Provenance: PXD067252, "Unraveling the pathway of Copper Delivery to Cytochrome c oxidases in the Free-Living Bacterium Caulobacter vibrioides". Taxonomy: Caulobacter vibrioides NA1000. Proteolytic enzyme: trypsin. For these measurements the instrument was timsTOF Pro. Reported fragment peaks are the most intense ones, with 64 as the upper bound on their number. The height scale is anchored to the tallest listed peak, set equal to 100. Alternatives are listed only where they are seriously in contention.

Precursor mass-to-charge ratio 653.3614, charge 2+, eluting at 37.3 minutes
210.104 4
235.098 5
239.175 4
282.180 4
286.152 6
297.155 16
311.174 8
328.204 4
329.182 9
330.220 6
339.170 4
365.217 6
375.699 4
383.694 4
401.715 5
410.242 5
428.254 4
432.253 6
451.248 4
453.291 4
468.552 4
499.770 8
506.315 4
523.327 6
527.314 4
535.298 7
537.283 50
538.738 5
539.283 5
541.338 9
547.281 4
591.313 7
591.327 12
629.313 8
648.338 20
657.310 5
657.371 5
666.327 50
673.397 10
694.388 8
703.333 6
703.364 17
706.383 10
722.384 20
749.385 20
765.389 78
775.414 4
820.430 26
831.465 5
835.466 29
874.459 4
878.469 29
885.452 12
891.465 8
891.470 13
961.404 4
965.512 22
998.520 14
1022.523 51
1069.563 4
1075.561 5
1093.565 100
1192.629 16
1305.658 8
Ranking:
- LVAGSLVESFQR (secure)
Molecular formula: C58H96N16O18
Intensity explained: 53%
Bonds covered: 8 of 11
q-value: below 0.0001
From protein: Flagellar biosynthetic protein FliP (fliP, Q45980)
Residues: 251-262
Measured neutral mass: 1304.708 Da
Labelled peaks: 537.28 -> y4, 666.33 -> y5, 765.39 -> y6, 878.47 -> y7, 965.51 -> y8, 1022.52 -> y9, 1093.57 -> y10, 547.28 -> y10^2, 1192.63 -> y11, 428.25 -> b5, 541.34 -> b6, 286.15 -> y2-NH3, 1075.56 -> y10-H2O, 410.24 -> b5-H2O, 523.33 -> b6-H2O, 329.18 -> int(AGSL)
Probably co-isolated: ALLHASELYAAATGPEFAK (3+, m/z 654.01): 365.22 -> y3, 591.31 -> y5, 648.34 -> y6, 722.38 -> b7, 749.39 -> y7, 835.47 -> b8, 1069.56 -> b10